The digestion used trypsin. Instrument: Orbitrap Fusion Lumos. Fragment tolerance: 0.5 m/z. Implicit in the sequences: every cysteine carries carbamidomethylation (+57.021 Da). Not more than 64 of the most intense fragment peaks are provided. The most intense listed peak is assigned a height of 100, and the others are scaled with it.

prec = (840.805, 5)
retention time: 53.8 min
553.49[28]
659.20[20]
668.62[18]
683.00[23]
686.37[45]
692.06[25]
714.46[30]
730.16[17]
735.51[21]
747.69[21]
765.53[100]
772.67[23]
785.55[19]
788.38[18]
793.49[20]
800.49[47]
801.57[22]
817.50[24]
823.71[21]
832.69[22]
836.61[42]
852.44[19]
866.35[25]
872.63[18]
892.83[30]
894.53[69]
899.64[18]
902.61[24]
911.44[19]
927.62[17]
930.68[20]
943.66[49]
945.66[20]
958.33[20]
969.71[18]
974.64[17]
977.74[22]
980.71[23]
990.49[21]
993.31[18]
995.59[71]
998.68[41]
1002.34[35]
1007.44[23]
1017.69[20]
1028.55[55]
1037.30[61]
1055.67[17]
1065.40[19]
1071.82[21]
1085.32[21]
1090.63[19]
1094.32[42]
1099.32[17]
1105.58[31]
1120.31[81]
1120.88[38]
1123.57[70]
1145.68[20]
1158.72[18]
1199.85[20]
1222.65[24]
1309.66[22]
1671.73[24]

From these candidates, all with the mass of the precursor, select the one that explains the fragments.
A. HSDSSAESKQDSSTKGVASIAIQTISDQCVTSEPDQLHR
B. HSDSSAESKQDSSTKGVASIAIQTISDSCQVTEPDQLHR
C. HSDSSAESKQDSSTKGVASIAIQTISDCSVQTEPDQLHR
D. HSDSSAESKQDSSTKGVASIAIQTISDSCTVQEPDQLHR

The answer is C.

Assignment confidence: almost certain, 99%
Fragment assignments: 553.49: y(4), 668.62: y(5) or b(20)^3, 714.46: b(7), 735.51: y(12)^2, 765.53: y(6), 772.67: b(23)^3, 788.38: b(15)^2, 800.49: y(21)^3, 836.61: y(14)^2, 894.53: y(7), 911.44: b(9)-18 or b(27)^3, 943.66: y(16)^2, 945.66: b(19)^2, 995.59: y(8), 1002.34: b(20)^2, 1028.55: b(21)-18^2, 1037.30: b(21)^2, 1094.32: b(22)^2, 1123.57: y(9), 1199.85: y(21)^2 or b(24)-18^2, 1222.65: y(10), 1309.66: y(11), 1671.73: y(14)